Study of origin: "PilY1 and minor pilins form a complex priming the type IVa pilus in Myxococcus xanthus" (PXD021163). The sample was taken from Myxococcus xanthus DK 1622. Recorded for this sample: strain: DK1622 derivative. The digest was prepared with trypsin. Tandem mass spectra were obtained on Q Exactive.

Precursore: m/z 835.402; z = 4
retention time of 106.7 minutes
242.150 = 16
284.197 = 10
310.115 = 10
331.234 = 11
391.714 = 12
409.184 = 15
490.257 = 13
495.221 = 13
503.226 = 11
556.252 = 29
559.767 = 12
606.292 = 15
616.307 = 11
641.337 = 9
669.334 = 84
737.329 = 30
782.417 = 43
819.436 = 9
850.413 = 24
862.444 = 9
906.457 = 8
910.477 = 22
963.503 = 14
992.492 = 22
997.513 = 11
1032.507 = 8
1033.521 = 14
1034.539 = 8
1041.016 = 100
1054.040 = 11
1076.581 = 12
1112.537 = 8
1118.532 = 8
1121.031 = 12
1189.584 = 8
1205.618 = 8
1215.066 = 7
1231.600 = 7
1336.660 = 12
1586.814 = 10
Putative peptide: GHDVFILQSTC(+57.02)PPANDHLMELLIMC(+57.02)DALK (strong)
Mods: carbamidomethylation on C11 and carbamidomethylation on C25
Source protein: Ribose-phosphate pyrophosphokinase (prs, Q1D294)
Residues: 52-80
Labelled peaks:
y18++ 1041.016
b6 669.334
b7 782.417
y6 737.329
b5 556.252
y7 850.413
y17++ 992.492
b8 910.477
LQ internal 242.150
y5 606.292
b4 409.184
y8 963.503
PPAND internal 495.221
b9-H2O++ 490.257
y9 1076.581
b7++ 391.714
y11 1336.660
y19++ 1121.031
y3 331.234
b9 997.513
b3 310.115
y13 1586.814
a6 641.337
y18-NH3++ 1032.507
y10 1205.618
y21++ 1215.066